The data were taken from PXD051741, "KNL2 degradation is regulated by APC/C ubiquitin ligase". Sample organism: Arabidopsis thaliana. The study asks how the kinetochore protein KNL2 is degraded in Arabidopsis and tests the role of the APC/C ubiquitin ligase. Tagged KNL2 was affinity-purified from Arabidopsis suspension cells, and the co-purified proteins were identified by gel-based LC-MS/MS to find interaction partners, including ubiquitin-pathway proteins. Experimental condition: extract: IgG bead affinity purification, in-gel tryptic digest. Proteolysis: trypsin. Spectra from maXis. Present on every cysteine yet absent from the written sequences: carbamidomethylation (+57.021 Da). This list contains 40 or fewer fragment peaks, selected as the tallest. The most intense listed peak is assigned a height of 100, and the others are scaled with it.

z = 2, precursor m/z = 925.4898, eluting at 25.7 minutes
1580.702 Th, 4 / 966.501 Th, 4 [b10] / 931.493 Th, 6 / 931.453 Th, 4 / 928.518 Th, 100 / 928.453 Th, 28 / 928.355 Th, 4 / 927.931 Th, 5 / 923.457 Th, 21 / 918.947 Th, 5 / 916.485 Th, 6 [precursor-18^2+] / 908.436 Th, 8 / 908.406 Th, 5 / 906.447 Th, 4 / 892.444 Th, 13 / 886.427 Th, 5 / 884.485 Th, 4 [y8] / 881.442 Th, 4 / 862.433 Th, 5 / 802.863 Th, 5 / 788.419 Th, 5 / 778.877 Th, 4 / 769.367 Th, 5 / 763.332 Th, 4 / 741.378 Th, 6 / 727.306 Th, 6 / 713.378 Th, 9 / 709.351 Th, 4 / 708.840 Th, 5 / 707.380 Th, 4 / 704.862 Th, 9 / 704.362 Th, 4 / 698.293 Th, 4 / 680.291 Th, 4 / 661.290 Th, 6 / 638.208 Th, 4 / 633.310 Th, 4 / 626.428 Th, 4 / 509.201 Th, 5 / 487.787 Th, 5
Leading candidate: AALSHSATNLPQTQSPVK - low, 60%
Precursor neutral mass: 1848.965 Da